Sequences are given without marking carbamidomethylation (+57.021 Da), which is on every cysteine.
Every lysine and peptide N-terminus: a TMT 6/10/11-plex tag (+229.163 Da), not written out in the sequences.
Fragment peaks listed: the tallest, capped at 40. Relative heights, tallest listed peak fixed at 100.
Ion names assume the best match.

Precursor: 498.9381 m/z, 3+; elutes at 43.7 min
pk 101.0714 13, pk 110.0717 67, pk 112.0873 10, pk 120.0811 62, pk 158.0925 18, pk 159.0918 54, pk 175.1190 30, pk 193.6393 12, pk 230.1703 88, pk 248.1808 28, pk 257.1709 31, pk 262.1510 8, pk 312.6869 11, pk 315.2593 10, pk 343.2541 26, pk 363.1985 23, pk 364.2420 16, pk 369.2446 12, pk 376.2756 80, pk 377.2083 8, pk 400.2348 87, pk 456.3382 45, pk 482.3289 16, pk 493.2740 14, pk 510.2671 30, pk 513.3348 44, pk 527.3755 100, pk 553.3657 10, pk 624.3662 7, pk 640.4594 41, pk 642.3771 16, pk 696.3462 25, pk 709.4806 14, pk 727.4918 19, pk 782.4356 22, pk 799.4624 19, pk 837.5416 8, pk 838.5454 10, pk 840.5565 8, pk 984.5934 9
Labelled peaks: 112.0873 R-NH3 immonium, 120.0811 F immonium, 158.0925 y1-NH3, 159.0918 W immonium, 175.1190 y1, 193.6393 b1^2, 230.1703 intact tag, 262.1510 y2, 363.1985 y3, 400.2348 b6^2, 482.3289 b2-NH3, 493.2740 b7^2, 510.2671 y4, 553.3657 b3-NH3, 696.3462 y5, 782.4356 b6-NH3, 799.4624 b6
Assignment: RLAGGDWFTSR
Reliability: very high
Error: -1.2 ppm; Explained intensity: 46%; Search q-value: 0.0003; Source protein: Serine/threonine-protein phosphatase 2A 65 kDa regulatory subunit A alpha isoform (Ppp2r1a, Q76MZ3); Measured neutral mass: 1493.792 Da
Probable co-eluting peptide: LLALSQEHK (3+, m/z 499.64): 376.2756 y1, 456.3382 b2, 513.3348 y2, 527.3755 b3, 640.4594 b4, 642.3771 y3, 727.4918 b5, 984.5934 b7

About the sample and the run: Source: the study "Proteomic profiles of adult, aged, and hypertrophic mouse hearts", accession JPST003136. Species of origin: Mus musculus. Sample conditions: strain: C57BL/6J; material: heart left ventricle. Cleaved with trypsin. Peptides were fragmented with HCD and the spectra were recorded on Q Exactive.